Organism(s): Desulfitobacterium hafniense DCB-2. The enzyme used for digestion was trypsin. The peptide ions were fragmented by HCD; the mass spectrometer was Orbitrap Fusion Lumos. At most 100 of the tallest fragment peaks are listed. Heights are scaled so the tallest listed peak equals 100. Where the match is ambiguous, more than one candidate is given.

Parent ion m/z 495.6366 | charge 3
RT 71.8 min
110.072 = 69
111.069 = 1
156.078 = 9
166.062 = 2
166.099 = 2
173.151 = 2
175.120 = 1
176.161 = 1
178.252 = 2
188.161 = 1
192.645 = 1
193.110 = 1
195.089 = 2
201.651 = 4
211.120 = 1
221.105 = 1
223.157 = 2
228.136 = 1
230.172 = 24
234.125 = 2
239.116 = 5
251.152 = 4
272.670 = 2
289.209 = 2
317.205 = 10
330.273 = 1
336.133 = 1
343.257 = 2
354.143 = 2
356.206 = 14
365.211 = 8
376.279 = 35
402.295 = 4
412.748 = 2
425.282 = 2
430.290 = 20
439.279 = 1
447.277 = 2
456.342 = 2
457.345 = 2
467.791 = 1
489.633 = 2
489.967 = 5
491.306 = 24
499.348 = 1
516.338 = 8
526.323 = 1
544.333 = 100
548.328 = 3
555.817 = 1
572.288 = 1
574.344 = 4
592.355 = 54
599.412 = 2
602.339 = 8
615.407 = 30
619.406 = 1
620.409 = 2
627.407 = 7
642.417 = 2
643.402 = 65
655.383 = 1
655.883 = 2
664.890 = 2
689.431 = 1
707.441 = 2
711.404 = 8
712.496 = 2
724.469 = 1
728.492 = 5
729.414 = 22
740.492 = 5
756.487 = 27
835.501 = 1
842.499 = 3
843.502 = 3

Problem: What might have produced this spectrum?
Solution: (+229.16)-SINVLHTDK(+229.16) - 99%

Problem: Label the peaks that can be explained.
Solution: 110.07: imm(H), 211.12: internal HT-CO, 221.11: internal HT-H2O, 223.16: internal LH-CO, 228.14: internal IN, 230.17: cleaved tag, 239.12: internal HT, 251.15: internal LH, 289.21: a1, 317.21: b1, 336.13: internal HTD-H2O, 354.14: internal HTD, 356.21: y4-H2O^2, 365.21: y4^2, 376.28: y1, 402.30: a2, 412.75: y5-H2O^2, 430.29: b2, 447.28: b6^2, 489.63: p-H2O^3, 491.31: y2, 516.34: a3, 526.32: b3-H2O, 544.33: b3, 574.34: y3-H2O, 592.36: y3, 615.41: a4, 643.40: b4, 711.40: y4-H2O, 728.49: a5, 729.41: y4, 756.49: b5, 842.50: y5

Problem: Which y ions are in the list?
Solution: y1, y2, y3, y4 and y5.